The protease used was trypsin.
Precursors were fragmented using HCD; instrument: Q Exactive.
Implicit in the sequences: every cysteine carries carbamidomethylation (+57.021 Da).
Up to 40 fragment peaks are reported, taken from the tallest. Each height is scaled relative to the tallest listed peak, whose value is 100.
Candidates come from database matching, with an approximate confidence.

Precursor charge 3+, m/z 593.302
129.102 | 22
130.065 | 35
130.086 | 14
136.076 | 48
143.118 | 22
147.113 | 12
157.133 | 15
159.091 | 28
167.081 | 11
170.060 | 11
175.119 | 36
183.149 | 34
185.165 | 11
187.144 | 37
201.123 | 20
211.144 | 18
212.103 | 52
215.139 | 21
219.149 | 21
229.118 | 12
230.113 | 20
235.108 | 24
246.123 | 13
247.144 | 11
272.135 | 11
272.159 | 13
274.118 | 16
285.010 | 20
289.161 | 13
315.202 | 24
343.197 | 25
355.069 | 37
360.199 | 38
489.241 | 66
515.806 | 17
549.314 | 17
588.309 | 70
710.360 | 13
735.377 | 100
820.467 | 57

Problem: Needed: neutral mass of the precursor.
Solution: Evaluating 3 × (m/z − 1.00728) gives 1776.884 Da.

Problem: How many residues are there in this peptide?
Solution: Peptide length = 16 residues.

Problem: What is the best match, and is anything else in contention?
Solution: ASAIVSWDNVFVEANR
Chance of being right: 0.99

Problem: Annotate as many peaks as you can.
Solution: 159.091 = imm(W), 175.119 = y1+, 201.123 = int. VE-CO, 212.103 = b3-H2O+, 219.149 = int. VF-CO, 229.118 = int. VE, 230.113 = b3+, 246.123 = int. SW-CO, 247.144 = int. VF, 272.135 = y2-NH3+, 272.159 = int. SAI, 274.118 = int. SW, 289.161 = y2+, 315.202 = a4+, 343.197 = b4+, 360.199 = y3+, 489.241 = y4+, 588.309 = y5+, 735.377 = y6+

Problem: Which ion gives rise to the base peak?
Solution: The ion at m/z 735.377 is y6+, corresponding to the last 6 residues (FVEANR), charge 1+.

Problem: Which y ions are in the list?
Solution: y1, y2, y3, y4, y5 and y6.

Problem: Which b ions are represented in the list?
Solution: b3 and b4.

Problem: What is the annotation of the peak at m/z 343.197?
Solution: m/z 343.197 is labelled b4+, which refers to the first 4 residues (ASAI), charge 1+.